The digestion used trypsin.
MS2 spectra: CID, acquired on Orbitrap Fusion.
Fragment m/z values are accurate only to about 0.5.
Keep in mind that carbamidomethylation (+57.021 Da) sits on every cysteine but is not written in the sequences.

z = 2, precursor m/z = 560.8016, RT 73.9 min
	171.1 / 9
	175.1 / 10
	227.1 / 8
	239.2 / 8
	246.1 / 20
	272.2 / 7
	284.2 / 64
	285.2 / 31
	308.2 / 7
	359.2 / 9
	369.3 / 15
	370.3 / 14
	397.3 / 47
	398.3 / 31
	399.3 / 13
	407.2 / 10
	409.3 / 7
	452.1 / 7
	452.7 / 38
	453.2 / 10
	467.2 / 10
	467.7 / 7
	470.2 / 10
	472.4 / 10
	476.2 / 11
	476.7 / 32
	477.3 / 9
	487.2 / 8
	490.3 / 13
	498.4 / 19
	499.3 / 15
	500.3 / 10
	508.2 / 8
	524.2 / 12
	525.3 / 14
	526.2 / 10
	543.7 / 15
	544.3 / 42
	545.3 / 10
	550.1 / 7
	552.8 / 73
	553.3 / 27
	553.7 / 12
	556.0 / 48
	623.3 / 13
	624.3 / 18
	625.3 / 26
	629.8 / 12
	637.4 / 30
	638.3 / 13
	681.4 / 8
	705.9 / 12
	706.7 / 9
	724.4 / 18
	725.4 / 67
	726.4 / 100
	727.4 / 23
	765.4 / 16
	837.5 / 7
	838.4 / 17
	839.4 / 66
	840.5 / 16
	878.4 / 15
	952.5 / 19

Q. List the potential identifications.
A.
1. GLLITDTTMR 99%

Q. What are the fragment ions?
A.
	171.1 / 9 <b2>
	175.1 / 10 <y1>
	227.1 / 8 <n/a>
	239.2 / 8 <n/a>
	246.1 / 20 <n/a>
	272.2 / 7 <n/a>
	284.2 / 64 <b3>
	285.2 / 31 <n/a>
	308.2 / 7 <n/a>
	359.2 / 9 <n/a>
	369.3 / 15 <a4>
	370.3 / 14 <n/a>
	397.3 / 47 <b4>
	398.3 / 31 <n/a>
	399.3 / 13 <n/a>
	407.2 / 10 <y3>
	409.3 / 7 <n/a>
	452.1 / 7 <n/a>
	452.7 / 38 <n/a>
	453.2 / 10 <n/a>
	467.2 / 10 <n/a>
	467.7 / 7 <n/a>
	470.2 / 10 <n/a>
	472.4 / 10 <n/a>
	476.2 / 11 <n/a>
	476.7 / 32 <n/a>
	477.3 / 9 <n/a>
	487.2 / 8 <n/a>
	490.3 / 13 <y4-H2O>
	498.4 / 19 <b5>
	499.3 / 15 <n/a>
	500.3 / 10 <n/a>
	508.2 / 8 <y4>
	524.2 / 12 <n/a>
	525.3 / 14 <n/a>
	526.2 / 10 <n/a>
	543.7 / 15 <n/a>
	544.3 / 42 <n/a>
	545.3 / 10 <n/a>
	550.1 / 7 <n/a>
	552.8 / 73 <n/a>
	553.3 / 27 <n/a>
	553.7 / 12 <n/a>
	556.0 / 48 <n/a>
	623.3 / 13 <y5>
	624.3 / 18 <n/a>
	625.3 / 26 <n/a>
	629.8 / 12 <n/a>
	637.4 / 30 <n/a>
	638.3 / 13 <n/a>
	681.4 / 8 <n/a>
	705.9 / 12 <n/a>
	706.7 / 9 <n/a>
	724.4 / 18 <y6>
	725.4 / 67 <n/a>
	726.4 / 100 <n/a>
	727.4 / 23 <n/a>
	765.4 / 16 <n/a>
	837.5 / 7 <y7>
	838.4 / 17 <n/a>
	839.4 / 66 <n/a>
	840.5 / 16 <n/a>
	878.4 / 15 <n/a>
	952.5 / 19 <n/a>

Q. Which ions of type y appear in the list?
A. y1, y3, y4, y5, y6 and y7.

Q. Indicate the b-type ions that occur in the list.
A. b2, b3, b4 and b5.

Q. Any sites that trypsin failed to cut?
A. No site was missed.

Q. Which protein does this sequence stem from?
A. pyruvate carboxylase (AB1Y20_022075, A0AB34JG84), residues 617 to 626.